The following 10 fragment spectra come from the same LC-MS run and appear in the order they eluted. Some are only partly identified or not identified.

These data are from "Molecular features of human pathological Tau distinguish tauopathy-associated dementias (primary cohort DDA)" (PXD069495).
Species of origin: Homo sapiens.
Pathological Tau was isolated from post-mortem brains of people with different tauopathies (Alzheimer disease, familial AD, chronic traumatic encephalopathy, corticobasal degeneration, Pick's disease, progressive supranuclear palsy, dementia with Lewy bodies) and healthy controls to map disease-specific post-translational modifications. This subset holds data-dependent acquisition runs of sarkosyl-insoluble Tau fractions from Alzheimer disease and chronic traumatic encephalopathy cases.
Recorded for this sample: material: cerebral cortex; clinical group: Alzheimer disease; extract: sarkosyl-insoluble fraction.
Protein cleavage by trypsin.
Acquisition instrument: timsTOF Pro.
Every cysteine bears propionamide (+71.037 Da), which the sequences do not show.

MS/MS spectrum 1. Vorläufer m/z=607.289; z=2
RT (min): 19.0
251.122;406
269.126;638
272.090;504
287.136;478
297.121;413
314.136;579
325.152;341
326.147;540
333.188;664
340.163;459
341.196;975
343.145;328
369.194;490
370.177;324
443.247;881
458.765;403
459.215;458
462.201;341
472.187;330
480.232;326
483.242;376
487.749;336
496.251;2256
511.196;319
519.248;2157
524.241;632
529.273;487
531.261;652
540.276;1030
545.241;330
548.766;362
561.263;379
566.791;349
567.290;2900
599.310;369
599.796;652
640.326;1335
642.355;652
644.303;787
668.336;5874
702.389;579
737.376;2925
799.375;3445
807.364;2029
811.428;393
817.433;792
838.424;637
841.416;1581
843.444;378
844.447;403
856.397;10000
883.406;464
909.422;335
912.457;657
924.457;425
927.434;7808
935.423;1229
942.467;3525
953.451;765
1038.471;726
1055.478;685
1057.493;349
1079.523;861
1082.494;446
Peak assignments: 269.126 (b3-H2O), 287.136 (b3), 333.188 (y3), 340.163 (b4-H2O), 496.251 (y4), 519.248 (y10-H2O^2), 567.290 (y5), 668.336 (y6), 799.375 (y7), 856.397 (y8), 909.422 (y9-H2O), 927.434 (y9), 1038.471 (y10-NH3)
Top hit: ASQAGMTAYGTR - 0.99
Share of listed intensity explained: 51%
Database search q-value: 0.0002
Taxon: Homo sapiens

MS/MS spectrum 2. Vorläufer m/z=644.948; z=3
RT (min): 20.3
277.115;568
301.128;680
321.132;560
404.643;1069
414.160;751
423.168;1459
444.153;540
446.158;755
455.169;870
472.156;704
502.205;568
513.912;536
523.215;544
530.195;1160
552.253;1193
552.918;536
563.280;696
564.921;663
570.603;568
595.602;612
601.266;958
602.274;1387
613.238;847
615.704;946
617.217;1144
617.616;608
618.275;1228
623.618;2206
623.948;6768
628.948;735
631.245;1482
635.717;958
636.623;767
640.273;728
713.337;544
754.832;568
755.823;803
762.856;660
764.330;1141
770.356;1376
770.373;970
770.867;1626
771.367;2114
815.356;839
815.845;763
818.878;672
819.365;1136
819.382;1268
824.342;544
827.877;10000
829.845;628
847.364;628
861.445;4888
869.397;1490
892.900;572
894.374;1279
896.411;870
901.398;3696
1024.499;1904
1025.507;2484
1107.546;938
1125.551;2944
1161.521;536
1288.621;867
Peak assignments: 404.643 (b7^2), 444.153 (b5-CH4SO), 446.158 (b8-H2O^2), 455.169 (b8^2), 513.912 (y13^3), 552.253 (y14^3), 563.280 (y9^2), 601.266 (y15^3), 635.717 (b11-H2O^2), 713.337 (y11^2), 770.356 (y13^2), 818.878 (y14-H2O^2), 819.365 (y14-NH3^2), 819.382 (y14-H2O^2 13C), 827.877 (y14^2), 861.445 (y7), 869.397 (y15-CH4SO^2), 901.398 (y15^2), 1024.499 (y8), 1107.546 (y9-H2O), 1125.551 (y9), 1288.621 (y10)
Top hit: MM[Oxidation]N[Deamidated]GGHYTYSENRVEK - 0.85; or M[Oxidation]MN[Deamidated]GGHYTYSENRVEK - 0.10
Share of listed intensity explained: 46%
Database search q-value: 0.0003
Taxon: Homo sapiens

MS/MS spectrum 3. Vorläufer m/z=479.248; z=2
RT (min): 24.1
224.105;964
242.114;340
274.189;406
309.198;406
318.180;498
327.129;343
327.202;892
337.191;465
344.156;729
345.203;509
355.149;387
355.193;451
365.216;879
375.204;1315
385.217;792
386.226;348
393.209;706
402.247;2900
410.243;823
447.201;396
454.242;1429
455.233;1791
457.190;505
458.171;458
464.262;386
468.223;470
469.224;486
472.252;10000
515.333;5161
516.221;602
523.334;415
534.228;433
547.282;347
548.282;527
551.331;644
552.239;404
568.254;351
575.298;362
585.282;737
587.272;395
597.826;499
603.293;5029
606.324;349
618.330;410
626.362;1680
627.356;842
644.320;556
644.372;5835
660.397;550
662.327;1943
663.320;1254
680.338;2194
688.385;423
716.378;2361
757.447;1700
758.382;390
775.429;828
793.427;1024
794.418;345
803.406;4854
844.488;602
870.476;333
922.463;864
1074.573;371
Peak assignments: 224.105 (b3-H2O), 242.114 (b3), 318.180 (y3), 327.202 (a4), 337.191 (b4-H2O), 355.193 (b4), 375.204 (y4), 393.209 (y8-H2O^2), 455.233 (y5-NH3), 468.223 (b5-H2O), 472.252 (y5), 603.293 (y6), 716.378 (y7), 803.406 (y8)
Top hit: GPSLMPGGNK - 0.99
Share of listed intensity explained: 40%
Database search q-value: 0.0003
Taxon: Homo sapiens

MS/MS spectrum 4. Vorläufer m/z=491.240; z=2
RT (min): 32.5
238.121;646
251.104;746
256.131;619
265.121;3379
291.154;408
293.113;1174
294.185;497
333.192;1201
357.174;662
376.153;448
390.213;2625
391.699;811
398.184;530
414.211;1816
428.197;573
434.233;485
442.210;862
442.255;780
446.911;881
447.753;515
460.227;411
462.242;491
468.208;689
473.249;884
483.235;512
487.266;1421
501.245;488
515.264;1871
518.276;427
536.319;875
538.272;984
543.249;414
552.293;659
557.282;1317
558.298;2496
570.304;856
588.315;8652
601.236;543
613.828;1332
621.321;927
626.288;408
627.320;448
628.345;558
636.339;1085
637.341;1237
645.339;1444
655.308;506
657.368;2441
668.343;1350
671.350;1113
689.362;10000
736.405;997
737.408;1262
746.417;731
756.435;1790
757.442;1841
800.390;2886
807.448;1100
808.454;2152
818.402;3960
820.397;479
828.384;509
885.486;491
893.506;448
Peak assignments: 256.131 (internal-PTG), 265.121 (a2), 293.113 (b2), 333.192 (y2), 357.174 (internal-TPTG), 376.153 (b3-H2O), 390.213 (y3), 442.210 (internal-PTGW), 473.249 (y4-H2O), 570.304 (y5-H2O), 588.315 (y5), 671.350 (y6-H2O), 689.362 (y6), 800.390 (y7-H2O), 818.402 (y7)
Top hit: YETPTGWK - 0.99
Share of listed intensity explained: 46%
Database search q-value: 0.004
Taxon: Homo sapiens

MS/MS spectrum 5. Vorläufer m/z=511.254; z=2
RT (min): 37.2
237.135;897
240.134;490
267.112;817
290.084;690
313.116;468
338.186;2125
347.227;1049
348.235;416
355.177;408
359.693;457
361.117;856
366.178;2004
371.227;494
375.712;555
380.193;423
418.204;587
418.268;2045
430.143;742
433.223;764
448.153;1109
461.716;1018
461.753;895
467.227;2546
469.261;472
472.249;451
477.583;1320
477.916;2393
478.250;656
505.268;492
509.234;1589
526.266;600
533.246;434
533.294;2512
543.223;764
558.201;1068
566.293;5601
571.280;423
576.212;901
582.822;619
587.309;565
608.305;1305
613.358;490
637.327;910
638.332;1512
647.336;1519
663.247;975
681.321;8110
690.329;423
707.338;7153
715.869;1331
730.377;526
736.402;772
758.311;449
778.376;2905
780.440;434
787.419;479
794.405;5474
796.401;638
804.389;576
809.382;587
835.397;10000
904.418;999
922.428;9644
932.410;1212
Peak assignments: 347.227 (y3), 361.117 (internal-ACD), 418.204 (y8^2), 418.268 (y4), 461.716 (y9^2), 533.294 (y5), 707.338 (y6), 778.376 (y7), 835.397 (y8), 904.418 (y9-H2O), 922.428 (y9)
Top hit: VSGACDASIK - 0.99
Share of listed intensity explained: 38%
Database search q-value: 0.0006
Taxon: Homo sapiens

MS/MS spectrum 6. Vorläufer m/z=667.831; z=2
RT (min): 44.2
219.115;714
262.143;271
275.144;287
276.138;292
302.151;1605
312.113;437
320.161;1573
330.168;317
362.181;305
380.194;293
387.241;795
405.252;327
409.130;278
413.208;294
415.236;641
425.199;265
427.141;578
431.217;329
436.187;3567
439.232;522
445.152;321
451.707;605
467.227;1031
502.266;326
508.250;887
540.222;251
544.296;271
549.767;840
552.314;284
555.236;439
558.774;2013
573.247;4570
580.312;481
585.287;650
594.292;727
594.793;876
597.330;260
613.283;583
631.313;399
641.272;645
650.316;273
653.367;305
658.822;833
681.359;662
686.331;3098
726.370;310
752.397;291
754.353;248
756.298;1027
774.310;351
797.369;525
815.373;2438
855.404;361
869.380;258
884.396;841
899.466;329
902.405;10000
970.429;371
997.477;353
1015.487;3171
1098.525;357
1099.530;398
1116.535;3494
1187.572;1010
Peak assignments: 219.115 (b2), 262.143 (y2), 302.151 (b3-H2O), 312.113 (internal-HC), 320.161 (b3), 330.168 (internal-LSE), 362.181 (internal-ELH-H2O), 380.194 (internal-ELH), 415.236 (b4-H2O), 425.199 (internal-LHC), 427.141 (internal-HCD), 431.217 (internal-TLSE), 436.187 (y3), 451.707 (y7^2), 467.227 (internal-SELH), 502.266 (b5-H2O), 508.250 (y8^2), 540.222 (internal-LHCD), 549.767 (y9-H2O^2), 555.236 (y4-H2O), 558.774 (y9^2), 573.247 (y4), 585.287 (y10-H2O^2), 594.292 (y10^2), 594.793 (y10^2 13C), 631.313 (b6-H2O), 658.822 (p-H2O^2), 686.331 (y5), 797.369 (y6-H2O), 815.373 (y6), 884.396 (y7-H2O), 899.466 (b8), 902.405 (y7), 997.477 (y8-H2O), 1015.487 (y8), 1098.525 (y9-H2O), 1099.530 (y9-H2O 13C), 1116.535 (y9), 1187.572 (y10)
Top hit: FATLSELHCDK - 0.99
Share of listed intensity explained: 84%
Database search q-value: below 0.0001
Taxon: Homo sapiens

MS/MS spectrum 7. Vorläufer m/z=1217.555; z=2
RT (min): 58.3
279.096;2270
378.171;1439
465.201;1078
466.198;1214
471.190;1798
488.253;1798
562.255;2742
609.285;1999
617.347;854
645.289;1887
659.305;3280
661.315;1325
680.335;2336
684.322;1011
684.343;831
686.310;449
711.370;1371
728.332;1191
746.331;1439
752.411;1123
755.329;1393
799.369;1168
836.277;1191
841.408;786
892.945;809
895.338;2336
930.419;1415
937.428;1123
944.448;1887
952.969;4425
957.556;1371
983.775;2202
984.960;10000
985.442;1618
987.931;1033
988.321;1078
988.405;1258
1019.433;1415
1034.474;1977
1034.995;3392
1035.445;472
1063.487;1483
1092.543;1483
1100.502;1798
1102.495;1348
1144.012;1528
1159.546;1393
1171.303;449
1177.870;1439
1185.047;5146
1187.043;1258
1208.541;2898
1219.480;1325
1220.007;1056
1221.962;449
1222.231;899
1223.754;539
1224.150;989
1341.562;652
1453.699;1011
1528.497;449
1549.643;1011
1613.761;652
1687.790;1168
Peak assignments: nothing assigned
Top hit: unknown

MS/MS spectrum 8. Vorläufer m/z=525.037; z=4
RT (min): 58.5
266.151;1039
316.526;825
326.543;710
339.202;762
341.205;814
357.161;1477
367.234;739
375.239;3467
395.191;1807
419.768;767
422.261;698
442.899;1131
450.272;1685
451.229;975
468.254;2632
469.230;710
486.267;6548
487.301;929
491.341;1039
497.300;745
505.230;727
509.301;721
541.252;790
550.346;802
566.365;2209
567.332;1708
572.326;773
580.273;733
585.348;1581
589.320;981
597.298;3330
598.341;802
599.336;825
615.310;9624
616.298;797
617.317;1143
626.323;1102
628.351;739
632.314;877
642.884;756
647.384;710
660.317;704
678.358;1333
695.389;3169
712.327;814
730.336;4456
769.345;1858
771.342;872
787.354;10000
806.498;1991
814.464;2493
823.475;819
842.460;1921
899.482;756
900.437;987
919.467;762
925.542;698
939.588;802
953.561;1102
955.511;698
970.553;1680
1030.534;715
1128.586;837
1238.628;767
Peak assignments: 339.202 (b3-NH3), 357.161 (y6-NH3^2), 375.239 (y3), 468.254 (y4-H2O), 486.267 (y4), 566.365 (b5), 567.332 (internal-PIKPM), 597.298 (y5-H2O), 599.336 (b10^2), 615.310 (y5), 647.384 (b11-NH3^2), 695.389 (internal-PIKPMQ), 712.327 (y6-H2O), 730.336 (y6), 769.345 (y7-H2O), 787.354 (y7), 900.437 (y8)
Top hit: NLKPIKPMQFLGDEE[Dehydrated]TVR - 0.30; or NLKPIKPMQFLGDEET[Dehydrated]VR - 0.05; or something unlisted - 0.65

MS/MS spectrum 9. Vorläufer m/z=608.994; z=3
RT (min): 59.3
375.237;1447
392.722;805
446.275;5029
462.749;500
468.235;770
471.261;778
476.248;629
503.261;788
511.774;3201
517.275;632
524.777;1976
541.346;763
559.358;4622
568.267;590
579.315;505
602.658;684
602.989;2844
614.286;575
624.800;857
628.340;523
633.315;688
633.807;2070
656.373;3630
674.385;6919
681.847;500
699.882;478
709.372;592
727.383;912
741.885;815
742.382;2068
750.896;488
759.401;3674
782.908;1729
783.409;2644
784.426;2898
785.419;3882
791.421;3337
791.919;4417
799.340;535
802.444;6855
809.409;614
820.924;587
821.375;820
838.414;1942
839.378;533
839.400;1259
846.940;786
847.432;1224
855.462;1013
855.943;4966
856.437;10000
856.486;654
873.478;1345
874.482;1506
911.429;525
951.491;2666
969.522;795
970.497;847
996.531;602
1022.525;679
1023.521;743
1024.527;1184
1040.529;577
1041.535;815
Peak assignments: 375.237 (y3), 392.722 (y7-H2O^2), 446.275 (y4), 468.235 (b8-NH3^2), 503.261 (b9-H2O^2), 541.346 (y5-H2O), 559.358 (y5), 602.989 (p-H2O^3), 624.800 (b11-H2O^2), 633.807 (b11^2), 656.373 (y6-H2O), 674.385 (y6), 681.847 (b12-NH3^2), 742.382 (b6), 782.908 (y14-H2O^2), 783.409 (y14-NH3^2), 784.426 (y7-H2O), 785.419 (y7-NH3), 791.919 (y14^2), 802.444 (y7), 821.375 (b7-H2O), 839.400 (b7), 847.432 (y15-H2O^2), 855.462 (y8-H2O), 856.437 (y15^2), 873.478 (y8), 874.482 (y8 13C), 1023.521 (b9)
Top hit: LEVERDN[Ammonia-loss]LAQDLATVR - 0.65; or something unlisted - 0.35

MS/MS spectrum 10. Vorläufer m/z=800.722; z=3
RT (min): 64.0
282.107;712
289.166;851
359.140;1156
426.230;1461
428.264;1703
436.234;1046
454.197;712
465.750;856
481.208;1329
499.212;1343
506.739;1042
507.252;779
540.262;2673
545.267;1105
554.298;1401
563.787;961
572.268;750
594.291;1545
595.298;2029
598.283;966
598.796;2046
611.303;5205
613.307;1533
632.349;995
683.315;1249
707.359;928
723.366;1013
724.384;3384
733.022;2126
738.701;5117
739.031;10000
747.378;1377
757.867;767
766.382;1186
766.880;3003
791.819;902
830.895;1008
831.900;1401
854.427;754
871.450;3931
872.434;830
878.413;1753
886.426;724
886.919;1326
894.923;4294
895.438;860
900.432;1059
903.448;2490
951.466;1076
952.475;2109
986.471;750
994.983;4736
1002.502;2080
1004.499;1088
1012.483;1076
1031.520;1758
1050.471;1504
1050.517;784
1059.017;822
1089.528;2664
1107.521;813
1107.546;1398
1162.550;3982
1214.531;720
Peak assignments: 289.166 (y2), 436.234 (y7^2), 481.208 (b5-H2O), 499.212 (b5), 540.262 (y4), 545.267 (y9^2), 594.291 (b6-H2O), 611.303 (y5), 707.359 (y6-NH3), 724.384 (y6), 757.867 (y13-NH3^2), 766.382 (y13^2), 830.895 (y14^2), 854.427 (y7-NH3), 871.450 (y7), 886.426 (y15-NH3^2), 894.923 (y15^2), 951.466 (y16^2), 986.471 (y17-NH3^2), 994.983 (y17^2), 1002.502 (y8), 1050.517 (y18-NH3^2), 1059.017 (y18^2), 1089.528 (y9), 1107.546 (y19^2)
Top hit: ADPQSIQESQNLSMFLANHNR - 0.99
Share of listed intensity explained: 41%
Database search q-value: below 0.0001
Taxon: Homo sapiens